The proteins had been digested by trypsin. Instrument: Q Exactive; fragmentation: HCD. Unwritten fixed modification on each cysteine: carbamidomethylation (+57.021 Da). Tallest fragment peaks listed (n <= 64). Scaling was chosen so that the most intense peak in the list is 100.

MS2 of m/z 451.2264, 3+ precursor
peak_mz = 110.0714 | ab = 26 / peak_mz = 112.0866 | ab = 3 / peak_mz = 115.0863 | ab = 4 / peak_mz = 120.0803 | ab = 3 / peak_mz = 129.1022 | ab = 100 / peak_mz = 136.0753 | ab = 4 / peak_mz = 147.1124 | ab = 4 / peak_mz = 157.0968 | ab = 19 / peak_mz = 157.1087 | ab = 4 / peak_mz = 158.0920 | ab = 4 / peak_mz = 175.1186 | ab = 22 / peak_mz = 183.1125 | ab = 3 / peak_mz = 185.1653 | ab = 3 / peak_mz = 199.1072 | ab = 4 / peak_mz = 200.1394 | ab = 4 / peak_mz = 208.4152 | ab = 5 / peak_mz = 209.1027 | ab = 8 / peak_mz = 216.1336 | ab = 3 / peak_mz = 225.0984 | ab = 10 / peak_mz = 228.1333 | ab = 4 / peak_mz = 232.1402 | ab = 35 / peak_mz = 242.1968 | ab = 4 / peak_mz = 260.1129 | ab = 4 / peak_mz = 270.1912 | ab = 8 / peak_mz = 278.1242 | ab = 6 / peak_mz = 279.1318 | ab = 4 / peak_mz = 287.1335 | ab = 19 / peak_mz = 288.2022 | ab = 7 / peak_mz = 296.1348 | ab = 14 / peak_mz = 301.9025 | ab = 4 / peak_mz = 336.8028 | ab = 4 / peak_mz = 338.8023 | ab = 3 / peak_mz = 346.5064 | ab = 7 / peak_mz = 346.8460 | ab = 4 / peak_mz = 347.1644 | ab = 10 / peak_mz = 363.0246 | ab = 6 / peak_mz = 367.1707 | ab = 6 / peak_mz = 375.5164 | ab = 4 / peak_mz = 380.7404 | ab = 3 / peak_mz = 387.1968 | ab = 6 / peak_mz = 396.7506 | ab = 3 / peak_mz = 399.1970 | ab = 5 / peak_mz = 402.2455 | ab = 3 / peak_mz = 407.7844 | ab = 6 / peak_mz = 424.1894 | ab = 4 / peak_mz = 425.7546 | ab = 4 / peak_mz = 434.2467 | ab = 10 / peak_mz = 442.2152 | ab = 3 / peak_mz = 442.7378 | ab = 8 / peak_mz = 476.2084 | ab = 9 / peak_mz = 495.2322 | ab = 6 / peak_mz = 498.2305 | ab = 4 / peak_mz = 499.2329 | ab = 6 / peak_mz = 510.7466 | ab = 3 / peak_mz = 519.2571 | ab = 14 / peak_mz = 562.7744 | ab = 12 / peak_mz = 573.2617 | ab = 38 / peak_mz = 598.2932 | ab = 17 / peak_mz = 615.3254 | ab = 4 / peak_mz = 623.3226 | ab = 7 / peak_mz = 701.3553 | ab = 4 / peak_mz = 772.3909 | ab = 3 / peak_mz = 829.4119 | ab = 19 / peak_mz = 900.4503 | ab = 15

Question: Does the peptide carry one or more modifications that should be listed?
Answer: No, none to report.

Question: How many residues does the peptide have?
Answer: 14 residues in total.

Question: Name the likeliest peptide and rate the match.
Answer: GVASHAGAKPEDGR (good)

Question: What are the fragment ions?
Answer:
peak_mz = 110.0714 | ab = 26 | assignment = immonium H / peak_mz = 112.0866 | ab = 3 | assignment = immonium R-NH3 / peak_mz = 115.0863 | ab = 4 | assignment = ? / peak_mz = 120.0803 | ab = 3 | assignment = ? / peak_mz = 129.1022 | ab = 100 | assignment = a2 / peak_mz = 136.0753 | ab = 4 | assignment = ? / peak_mz = 147.1124 | ab = 4 | assignment = ? / peak_mz = 157.0968 | ab = 19 | assignment = b2 / peak_mz = 157.1087 | ab = 4 | assignment = y1-H2O / peak_mz = 158.0920 | ab = 4 | assignment = y1-NH3 / peak_mz = 175.1186 | ab = 22 | assignment = y1 / peak_mz = 183.1125 | ab = 3 | assignment = ? / peak_mz = 185.1653 | ab = 3 | assignment = ? / peak_mz = 199.1072 | ab = 4 | assignment = ? / peak_mz = 200.1394 | ab = 4 | assignment = a3 / peak_mz = 208.4152 | ab = 5 | assignment = ? / peak_mz = 209.1027 | ab = 8 | assignment = int HA / peak_mz = 216.1336 | ab = 3 | assignment = ? / peak_mz = 225.0984 | ab = 10 | assignment = int SH / peak_mz = 228.1333 | ab = 4 | assignment = b3 / peak_mz = 232.1402 | ab = 35 | assignment = y2 / peak_mz = 242.1968 | ab = 4 | assignment = ? / peak_mz = 260.1129 | ab = 4 | assignment = ? / peak_mz = 270.1912 | ab = 8 | assignment = ? / peak_mz = 278.1242 | ab = 6 | assignment = int ASH-H2O / peak_mz = 279.1318 | ab = 4 | assignment = ? / peak_mz = 287.1335 | ab = 19 | assignment = y5^2 / peak_mz = 288.2022 | ab = 7 | assignment = ? / peak_mz = 296.1348 | ab = 14 | assignment = int ASH / peak_mz = 301.9025 | ab = 4 | assignment = ? / peak_mz = 336.8028 | ab = 4 | assignment = ? / peak_mz = 338.8023 | ab = 3 | assignment = ? / peak_mz = 346.5064 | ab = 7 | assignment = ? / peak_mz = 346.8460 | ab = 4 | assignment = ? / peak_mz = 347.1644 | ab = 10 | assignment = y3 / peak_mz = 363.0246 | ab = 6 | assignment = ? / peak_mz = 367.1707 | ab = 6 | assignment = int ASHA / peak_mz = 375.5164 | ab = 4 | assignment = y11^3 / peak_mz = 380.7404 | ab = 3 | assignment = ? / peak_mz = 387.1968 | ab = 6 | assignment = ? / peak_mz = 396.7506 | ab = 3 | assignment = ? / peak_mz = 399.1970 | ab = 5 | assignment = y12^3 / peak_mz = 402.2455 | ab = 3 | assignment = ? / peak_mz = 407.7844 | ab = 6 | assignment = ? / peak_mz = 424.1894 | ab = 4 | assignment = ? / peak_mz = 425.7546 | ab = 4 | assignment = ? / peak_mz = 434.2467 | ab = 10 | assignment = ? / peak_mz = 442.2152 | ab = 3 | assignment = y9-NH3^2 / peak_mz = 442.7378 | ab = 8 | assignment = ? / peak_mz = 476.2084 | ab = 9 | assignment = y4 / peak_mz = 495.2322 | ab = 6 | assignment = ? / peak_mz = 498.2305 | ab = 4 | assignment = ? / peak_mz = 499.2329 | ab = 6 | assignment = ? / peak_mz = 510.7466 | ab = 3 | assignment = y10-NH3^2 / peak_mz = 519.2571 | ab = 14 | assignment = y10^2 / peak_mz = 562.7744 | ab = 12 | assignment = y11^2 / peak_mz = 573.2617 | ab = 38 | assignment = y5 / peak_mz = 598.2932 | ab = 17 | assignment = y12^2 / peak_mz = 615.3254 | ab = 4 | assignment = ? / peak_mz = 623.3226 | ab = 7 | assignment = ? / peak_mz = 701.3553 | ab = 4 | assignment = y6 / peak_mz = 772.3909 | ab = 3 | assignment = y7 / peak_mz = 829.4119 | ab = 19 | assignment = y8 / peak_mz = 900.4503 | ab = 15 | assignment = y9